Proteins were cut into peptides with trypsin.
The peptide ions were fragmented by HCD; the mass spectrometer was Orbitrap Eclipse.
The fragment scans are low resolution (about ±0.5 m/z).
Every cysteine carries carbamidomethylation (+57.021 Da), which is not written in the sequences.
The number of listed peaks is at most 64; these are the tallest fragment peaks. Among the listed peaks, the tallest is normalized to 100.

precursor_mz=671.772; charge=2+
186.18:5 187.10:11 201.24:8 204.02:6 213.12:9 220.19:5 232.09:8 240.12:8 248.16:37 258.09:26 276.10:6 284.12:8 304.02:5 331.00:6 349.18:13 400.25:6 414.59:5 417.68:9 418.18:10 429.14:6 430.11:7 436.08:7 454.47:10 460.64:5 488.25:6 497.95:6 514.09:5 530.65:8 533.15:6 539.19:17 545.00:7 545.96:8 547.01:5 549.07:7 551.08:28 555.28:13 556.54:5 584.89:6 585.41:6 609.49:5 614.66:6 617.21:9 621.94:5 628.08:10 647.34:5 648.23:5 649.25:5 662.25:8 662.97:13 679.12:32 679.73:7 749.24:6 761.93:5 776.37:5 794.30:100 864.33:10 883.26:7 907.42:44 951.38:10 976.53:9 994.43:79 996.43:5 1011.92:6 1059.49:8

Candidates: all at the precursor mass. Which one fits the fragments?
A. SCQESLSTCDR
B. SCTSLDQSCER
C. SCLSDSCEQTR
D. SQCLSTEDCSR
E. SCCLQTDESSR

B (SCTSLDQSCER). Matches among the b and y ions: 3 for A, 13 for B, 4 for C, 1 for D and 5 for E.

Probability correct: 99%
Labelled peaks:
220.19  a2
248.16  b2
304.02  y2
349.18  b3
418.18  b4-H2O
436.08  b4
454.47  y7^2+
533.15  y4-H2O
539.19  y9-H2O^2+
551.08  y4
662.25  y5-NH3
662.97  parent-H2O^2+
679.12  y5
776.37  y6-H2O
794.30  y6
907.42  y7
976.53  y8-H2O
994.43  y8